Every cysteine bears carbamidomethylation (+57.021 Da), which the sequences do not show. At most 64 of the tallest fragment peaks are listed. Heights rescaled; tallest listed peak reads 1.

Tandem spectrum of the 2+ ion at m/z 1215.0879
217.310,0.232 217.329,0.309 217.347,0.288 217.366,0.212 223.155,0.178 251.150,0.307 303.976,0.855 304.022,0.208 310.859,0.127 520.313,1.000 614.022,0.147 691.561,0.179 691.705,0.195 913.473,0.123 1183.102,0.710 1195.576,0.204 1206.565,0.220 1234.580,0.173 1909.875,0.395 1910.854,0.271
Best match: HIIM[Oxidation]EQGQEILQGDEGDPYLK
Confidence: 0.60
Other possibilities: anything else (0.40)
Observed mass: 2428.161 Da
Identified fragments: 223.16 -> a2; 251.15 -> b2; 520.31 -> y4; 1195.58 -> b10; 1206.57 -> precursor-NH3²⁺; 1234.58 -> y11; 1909.88 -> b17

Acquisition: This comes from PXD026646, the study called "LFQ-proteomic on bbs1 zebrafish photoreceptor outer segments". The sample material stems from Danio rerio. Recorded for this sample: material: photoreceptor outer segments (retina); genotype: bbs1 knockout; time: adult, 5 months; extract: sucrose gradient enriched outer segments. Digestion enzyme: trypsin. The instrument in this experiment was Q Exactive HF; ions were fragmented by HCD.